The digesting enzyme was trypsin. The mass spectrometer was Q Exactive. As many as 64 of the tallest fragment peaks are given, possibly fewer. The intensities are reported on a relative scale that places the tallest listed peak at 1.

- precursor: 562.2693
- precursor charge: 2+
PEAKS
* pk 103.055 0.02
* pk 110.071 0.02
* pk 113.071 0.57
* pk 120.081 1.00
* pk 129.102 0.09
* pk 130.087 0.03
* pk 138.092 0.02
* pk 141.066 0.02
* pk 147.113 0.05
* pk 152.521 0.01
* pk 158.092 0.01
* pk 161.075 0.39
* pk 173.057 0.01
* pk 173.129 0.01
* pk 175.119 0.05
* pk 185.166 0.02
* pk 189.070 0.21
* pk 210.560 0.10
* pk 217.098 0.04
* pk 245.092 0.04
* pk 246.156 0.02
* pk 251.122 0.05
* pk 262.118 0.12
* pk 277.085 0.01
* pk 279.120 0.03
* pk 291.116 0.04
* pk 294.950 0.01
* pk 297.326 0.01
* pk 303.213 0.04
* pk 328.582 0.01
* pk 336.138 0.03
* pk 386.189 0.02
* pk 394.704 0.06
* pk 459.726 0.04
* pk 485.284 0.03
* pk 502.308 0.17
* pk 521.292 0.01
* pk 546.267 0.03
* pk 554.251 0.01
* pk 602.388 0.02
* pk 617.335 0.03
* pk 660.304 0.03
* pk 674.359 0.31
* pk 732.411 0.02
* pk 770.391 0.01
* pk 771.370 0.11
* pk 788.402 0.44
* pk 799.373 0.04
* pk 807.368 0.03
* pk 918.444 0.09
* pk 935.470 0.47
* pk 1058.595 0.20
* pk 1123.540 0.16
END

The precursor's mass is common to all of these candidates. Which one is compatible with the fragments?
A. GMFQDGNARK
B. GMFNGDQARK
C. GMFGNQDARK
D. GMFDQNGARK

B
In terms of matched b and y ions, the counts are 7 for A, 10 for B, 8 for C and 7 for D.

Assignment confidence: very strong, 99%
Ions assigned:
120.081  imm(F)
129.102  y1-18
130.087  y1-17
147.113  y1
161.075  a2
173.057  int. GD
189.070  b2
262.118  int. FN
303.213  y2
336.138  b3
386.189  y7-17^2+
394.704  y7^2+
459.726  y8-17^2+
485.284  y4-17
502.308  y4
617.335  y5
674.359  y6
770.391  y7-18
771.370  y7-17
788.402  y7
918.444  y8-17
935.470  y8